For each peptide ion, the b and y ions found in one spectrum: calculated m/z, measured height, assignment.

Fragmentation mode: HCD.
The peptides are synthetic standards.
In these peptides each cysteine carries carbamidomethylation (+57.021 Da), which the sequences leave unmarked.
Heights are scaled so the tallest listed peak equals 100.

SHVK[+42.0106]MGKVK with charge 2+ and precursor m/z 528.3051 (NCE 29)
147.113 41 y1
225.098 100 b2
246.181 18 y2
324.167 31 b3
405.718 3 b7++
431.298 10 y4
455.252 16 b8++
484.789 33 y8++
494.272 19 b4
562.338 19 y5
625.313 12 b5
682.334 13 b6
732.444 47 y6
810.429 16 b7
831.512 92 y7
909.497 19 b8

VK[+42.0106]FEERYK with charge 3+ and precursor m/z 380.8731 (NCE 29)
147.113 91 y1
270.181 19 b2
298.164 9 y4++
310.176 7 y2
362.685 8 y5++
436.219 60 y6++
466.277 18 y3
521.272 69 y7++
595.320 61 y4
724.362 100 y5
871.431 49 y6

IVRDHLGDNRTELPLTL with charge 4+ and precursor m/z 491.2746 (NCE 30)
132.102 35 y1
233.150 20 y2
311.177 6 b5++
367.719 5 b6++
396.230 2 b7++
453.743 3 b8++
469.576 23 b12+++
484.288 3 b4
507.271 55 b13+++
539.622 15 b14+++
577.316 1 b15+++
610.999 4 b16+++
621.347 10 b5
703.860 43 b12++
760.402 100 b13++
808.929 2 b14++
865.471 22 b15++
906.479 4 b8

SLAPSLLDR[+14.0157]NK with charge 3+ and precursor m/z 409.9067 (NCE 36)
147.113 4 y1
201.123 70 b2
386.737 10 y6++
430.253 17 y7++
431.272 26 y3
478.780 30 y8++
546.299 34 y4
659.383 57 y5
772.468 38 y6
859.500 100 y7
956.552 9 y8

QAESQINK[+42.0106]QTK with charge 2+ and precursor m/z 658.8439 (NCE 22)
147.113 14 y1
200.103 26 b2
248.160 18 y2
329.146 24 b3
376.219 19 y3
416.178 10 b4
451.259 2 y7++
494.775 17 y8++
544.236 8 b5
546.325 19 y4
559.296 7 y9++
594.815 8 y10++
657.320 11 b6
660.367 100 y5
771.363 4 b7
773.452 68 y6
901.510 21 y7
988.542 46 y8
1117.585 37 y9
1170.575 4 b10
1188.622 3 y10

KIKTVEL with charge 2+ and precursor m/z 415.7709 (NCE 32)
132.102 100 y1
242.186 32 b2
261.145 12 y2
370.281 11 b3
471.329 5 b4
570.397 15 b5
589.356 41 y5
699.440 24 b6
702.440 26 y6

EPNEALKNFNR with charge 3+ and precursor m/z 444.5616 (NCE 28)
175.119 14 y1
218.619 2 y3++
227.103 1 b2
275.640 2 y4++
289.162 20 y2
339.688 58 y5++
341.146 1 b3
396.230 35 y6++
431.748 75 y7++
436.230 37 y3
496.270 38 y8++
550.273 100 y4
553.291 73 y9++
601.817 9 y10++
678.368 28 y5
791.452 10 y6
862.489 5 y7

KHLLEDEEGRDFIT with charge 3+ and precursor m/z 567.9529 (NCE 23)
120.066 44 y1
233.150 4 y2
266.161 1 b2
368.703 3 b6++
379.245 2 b3
433.224 4 b7++
492.329 2 b4
497.746 4 b8++
621.372 2 b5
661.820 8 b11++
708.367 5 y6
718.849 3 y12++
735.355 97 b12++
791.897 100 b13++
837.410 2 y7
865.441 1 b7

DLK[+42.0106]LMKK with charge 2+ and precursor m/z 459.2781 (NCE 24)
147.113 43 y1
229.118 23 b2
275.208 22 y2
345.223 34 y5++
399.224 58 b3
401.765 76 y6++
406.248 18 y3
512.308 27 b4
519.332 56 y4
643.348 9 b5
689.438 100 y5

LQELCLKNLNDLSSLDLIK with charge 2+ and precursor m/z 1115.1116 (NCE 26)
371.193 33 b3
373.281 33 y3
888.540 33 y8
928.975 67 b16++
930.019 33 y16++
985.517 33 b17++
994.540 33 y17++
1117.610 33 y10
1341.683 33 b11
1344.737 100 y12
1472.832 33 y13

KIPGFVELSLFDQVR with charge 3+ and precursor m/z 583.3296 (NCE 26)
175.119 8 y1
242.186 12 b2
274.187 5 y2
321.702 2 b6++
332.674 16 y5++
386.224 10 b7++
389.216 10 y6++
402.246 14 y3
432.732 4 y7++
442.766 9 b8++
486.282 12 b9++
489.274 4 y8++
517.273 46 y4
542.824 4 b10++
543.329 12 b5
616.358 2 b11++
642.397 8 b6
664.341 100 y5
753.901 10 y13++
771.440 26 b7
777.425 23 y6
864.457 31 y7
884.524 8 b8
971.556 12 b9
977.541 6 y8
1084.640 6 b10
1106.584 2 y9

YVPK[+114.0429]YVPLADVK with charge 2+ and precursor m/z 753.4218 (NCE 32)
147.113 6 y1
246.181 13 y2
263.139 3 b2
361.208 3 y3
432.245 2 y4
573.830 2 y9++
602.330 19 b4
622.356 100 y10++
642.382 18 y6
671.890 1 y11++
741.451 5 y7
904.514 9 y8
1146.652 2 y9
1243.704 9 y10

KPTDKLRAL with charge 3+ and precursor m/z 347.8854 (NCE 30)
132.102 10 y1
203.139 4 y2
226.155 5 b2
300.713 7 y5++
342.208 11 b6++
358.227 6 y6++
359.240 30 y3
408.751 31 y7++
442.230 9 b4
457.277 100 y8++
472.324 60 y4
570.325 3 b5
600.419 43 y5
715.446 59 y6
816.494 74 y7

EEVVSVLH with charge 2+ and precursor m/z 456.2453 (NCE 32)
156.077 100 y1
259.092 35 b2
269.161 56 y2
358.161 6 b3
368.229 7 y3
455.261 79 y4
554.330 56 y5
653.398 24 y6